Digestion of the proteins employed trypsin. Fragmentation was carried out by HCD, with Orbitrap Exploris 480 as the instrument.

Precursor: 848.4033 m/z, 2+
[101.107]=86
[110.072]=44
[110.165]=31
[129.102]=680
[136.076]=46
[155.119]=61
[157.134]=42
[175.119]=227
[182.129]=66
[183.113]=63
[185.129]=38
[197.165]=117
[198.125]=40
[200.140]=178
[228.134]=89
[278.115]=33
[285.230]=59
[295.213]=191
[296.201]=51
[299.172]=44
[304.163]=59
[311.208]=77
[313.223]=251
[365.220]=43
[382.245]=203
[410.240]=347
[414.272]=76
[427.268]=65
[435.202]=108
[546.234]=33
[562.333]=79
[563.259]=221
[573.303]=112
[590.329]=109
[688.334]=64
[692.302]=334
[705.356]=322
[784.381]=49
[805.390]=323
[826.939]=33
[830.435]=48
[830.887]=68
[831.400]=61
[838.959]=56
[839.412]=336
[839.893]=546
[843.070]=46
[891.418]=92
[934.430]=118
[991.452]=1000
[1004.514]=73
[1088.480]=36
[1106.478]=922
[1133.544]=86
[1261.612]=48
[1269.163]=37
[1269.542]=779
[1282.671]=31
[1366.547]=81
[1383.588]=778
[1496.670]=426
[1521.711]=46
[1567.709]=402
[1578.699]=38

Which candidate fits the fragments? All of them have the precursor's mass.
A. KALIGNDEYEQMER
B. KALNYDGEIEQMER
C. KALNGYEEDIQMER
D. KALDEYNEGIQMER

The answer is B, KALNYDGEIEQMER.

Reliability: 99%
Fragment matches:
y8: 991.452
y9: 1106.478
y10: 1269.542
y11: 1383.588
p-NH3++: 839.893
y12: 1496.670
y13: 1567.709
b4-NH3: 410.240
y5: 692.302
y6: 805.390
b6: 705.356
b3: 313.223
y1: 175.119
y4: 563.259
b3-H2O: 295.213
b2: 200.140
y7: 934.430
b5-NH3: 573.303
b5: 590.329
y3: 435.202
b8: 891.418
internal LN: 228.134
b10: 1133.544
a1: 101.107
y11-NH3: 1366.547
a5: 562.333
b9: 1004.514
b2-H2O: 182.129
b4: 427.268
b6-NH3: 688.334
b2-NH3: 183.113
a3: 285.230
y2: 304.163
b3-NH3: 296.201
b11: 1261.612
imm Y: 136.076
internal ALN: 299.172
internal AL-CO: 157.134
internal AL: 185.129
y4-NH3: 546.234
internal NY: 278.115